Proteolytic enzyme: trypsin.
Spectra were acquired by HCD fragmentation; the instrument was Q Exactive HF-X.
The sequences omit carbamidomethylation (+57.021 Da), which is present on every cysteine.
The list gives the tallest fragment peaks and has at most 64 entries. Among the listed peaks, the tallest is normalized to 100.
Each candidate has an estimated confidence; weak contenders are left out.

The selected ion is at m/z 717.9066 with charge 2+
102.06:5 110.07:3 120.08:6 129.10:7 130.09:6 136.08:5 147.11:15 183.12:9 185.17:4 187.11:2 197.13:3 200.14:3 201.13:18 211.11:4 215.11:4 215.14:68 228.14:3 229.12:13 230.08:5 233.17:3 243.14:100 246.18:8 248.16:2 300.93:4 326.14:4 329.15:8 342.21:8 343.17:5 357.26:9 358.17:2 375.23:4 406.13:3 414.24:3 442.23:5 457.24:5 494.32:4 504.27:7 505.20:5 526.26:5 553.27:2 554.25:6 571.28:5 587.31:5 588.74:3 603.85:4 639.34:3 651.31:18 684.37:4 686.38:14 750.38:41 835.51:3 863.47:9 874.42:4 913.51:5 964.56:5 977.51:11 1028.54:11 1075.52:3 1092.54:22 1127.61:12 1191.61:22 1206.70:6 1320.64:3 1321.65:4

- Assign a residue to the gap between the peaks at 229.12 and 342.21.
  A residue mass of 113.08, that of leucine or isoleucine (L/I), matches the observed gap of 113.09.

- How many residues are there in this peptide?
  It contains 12 residues.

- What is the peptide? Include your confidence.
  {"EVLEEDLIHPLK": "secure, 99%"}

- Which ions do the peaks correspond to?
  - 201.13: a2
- 147.11: y1
- 229.12: b2
- 357.26: y3
- 342.21: b3
- 129.10: y1-H2O
- 1206.70: y10
- 130.09: y1-NH3
- 102.06: a1
- 964.56: y8
- 211.11: b2-H2O
- 494.32: y4
- 603.85: y10++
- 110.07: H immonium
Likely also present: IEVDNIVM[Oxidation]EEVK, charge 2, m/z 717.37; its peaks: b2 243.14, y2 246.18, y3 375.23, b4 457.24, y4 504.27, b5 571.28, y5 651.31, y6 750.38, y7 863.47, y8 977.51, y9 1092.54, y10 1191.61